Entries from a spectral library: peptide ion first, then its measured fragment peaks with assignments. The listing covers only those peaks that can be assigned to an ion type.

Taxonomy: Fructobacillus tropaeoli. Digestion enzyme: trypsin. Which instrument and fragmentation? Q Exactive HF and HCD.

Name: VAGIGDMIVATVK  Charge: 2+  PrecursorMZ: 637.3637
933.502 ... 25 y9
630.422 ... 53 y6
517.333 ... 72 y5
418.264 ... 118 y4
417.182 ... 36 IGDM internal
347.230 ... 57 y3
341.220 ... 23 b4
313.223 ... 160 a4
304.098 ... 30 GDM internal
299.173 ... 45 AGIG internal
272.163 ... 20 VAT internal
254.150 ... 36 VAT-H2O internal
246.182 ... 34 y2
242.150 ... 39 AGI internal
228.134 ... 461 b3
213.162 ... 18 IV internal
200.141 ... 13 a3
185.165 ... 31 IV-CO internal
171.113 ... 450 b2
147.112 ... 74 y1
143.118 ... 711 a2
130.087 ... 25 y1-NH3
129.102 ... 108 y1-H2O
129.067 ... 26 AG internal
104.053 ... 25 imm(M)
101.071 ... 25 AG-CO internal
86.097 ... 999 imm(L/I)
84.081 ... 64 imm(K-NH3)
74.061 ... 29 imm(T)
72.081 ... 875 imm(V)
Confidence: near certain, 99%

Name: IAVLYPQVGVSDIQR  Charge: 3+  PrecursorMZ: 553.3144
774.410 ... 90 y7
717.392 ... 24 y6
618.319 ... 163 y5
560.345 ... 47 b5
531.294 ... 17 y4
447.260 ... 51 AVLY internal
416.262 ... 96 y3
397.279 ... 53 b4
389.184 ... 23 YPQ internal
369.284 ... 24 a4
325.187 ... 59 PQV internal
303.177 ... 67 y2
285.157 ... 31 QVG internal
284.196 ... 127 b3
261.125 ... 16 YP internal
226.119 ... 199 PQ internal
213.159 ... 47 VL internal
198.124 ... 27 PQ-CO internal
185.165 ... 30 VL-CO internal
185.128 ... 406 b2
175.119 ... 150 y1
171.113 ... 50 AV internal
157.133 ... 434 a2
157.097 ... 46 VG internal
136.075 ... 98 imm(Y)
129.102 ... 278 VG-CO internal
112.087 ... 17 imm(R-NH3)
101.071 ... 138 imm(Q)
86.097 ... 999 imm(L/I)
84.045 ... 176 imm(Q-NH3)
72.081 ... 888 imm(V)
70.066 ... 574 imm(P)
60.045 ... 37 imm(S)
Confidence: near certain, 99%

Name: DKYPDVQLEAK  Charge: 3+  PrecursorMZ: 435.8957
619.271 ... 130 b5
588.333 ... 52 y5
571.312 ... 138 y5-NH3
570.326 ... 25 y5-H2O
460.276 ... 170 y4
389.180 ... 94 b3-H2O
379.197 ... 33 a3
376.150 ... 87 YPD internal
371.195 ... 25 QLE internal
353.184 ... 18 QLE-H2O internal
347.192 ... 77 y3
329.181 ... 134 y3-H2O
314.171 ... 21 LEA internal
312.154 ... 18 PDV internal
292.166 ... 19 KY internal
261.124 ... 14 YP internal
244.129 ... 144 b2
243.134 ... 54 LE internal
242.149 ... 16 QL internal
233.128 ... 22 YP-CO internal
228.135 ... 18 VQ internal
227.102 ... 32 b2-NH3
226.118 ... 88 b2-H2O
225.124 ... 37 LE-H2O internal
218.150 ... 300 y2
215.139 ... 24 LE-CO internal
213.086 ... 75 PD internal
201.085 ... 19 EA internal
200.139 ... 29 y2-H2O
185.091 ... 13 PD-CO internal
147.113 ... 355 y1
136.076 ... 108 imm(Y)
130.086 ... 207 y1-NH3
129.102 ... 343 y1-H2O
102.055 ... 61 imm(E)
101.108 ... 16 imm(K)
101.071 ... 152 imm(Q)
88.040 ... 45 a1
86.097 ... 999 imm(L/I)
84.081 ... 306 imm(K-NH3)
84.045 ... 245 imm(E-H2O)
72.081 ... 895 imm(V)
70.066 ... 509 imm(P)
Confidence: near certain, 99%

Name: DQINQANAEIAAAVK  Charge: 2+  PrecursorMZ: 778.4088
471.220 ... 27 b4
459.292 ... 30 y5
428.214 ... 156 NAEI internal
388.254 ... 39 y4
357.176 ... 316 b3
340.147 ... 44 b3-NH3
339.166 ... 70 b3-H2O
329.181 ... 57 a3
317.218 ... 35 y3
315.127 ... 46 NAE internal
297.120 ... 23 NAE-H2O internal
246.181 ... 30 y2
244.092 ... 559 b2
227.066 ... 59 b2-NH3
226.082 ... 61 b2-H2O
216.097 ... 47 a2
147.113 ... 236 y1
130.086 ... 85 y1-NH3
129.102 ... 142 y1-H2O
102.055 ... 99 imm(E)
101.071 ... 84 imm(Q)
88.040 ... 44 a1
87.056 ... 52 imm(N)
86.097 ... 999 imm(L/I)
84.081 ... 73 imm(K-NH3)
84.045 ... 63 imm(E-H2O)
72.081 ... 67 imm(V)
Confidence: very likely, 95%

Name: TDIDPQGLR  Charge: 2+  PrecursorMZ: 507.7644
798.441 ... 43 y7
685.364 ... 97 y6
570.335 ... 927 y5
553.309 ... 38 y5-NH3
473.280 ... 29 y4
445.191 ... 27 b4
427.180 ... 17 b4-H2O
345.224 ... 51 y3
344.142 ... 21 DID internal
330.165 ... 35 b3
312.153 ... 24 b3-H2O
285.670 ... 35 y5++
229.118 ... 75 DI internal
226.118 ... 31 PQ internal
217.082 ... 463 b2
201.123 ... 97 DI-CO internal
199.071 ... 16 b2-H2O
189.087 ... 251 a2
175.119 ... 71 y1
158.092 ... 14 y1-NH3
101.071 ... 42 imm(Q)
88.040 ... 25 imm(D)
86.097 ... 999 imm(L/I)
84.045 ... 51 imm(Q-NH3)
74.061 ... 223 a1
70.066 ... 108 imm(P)
Confidence: near certain, 99%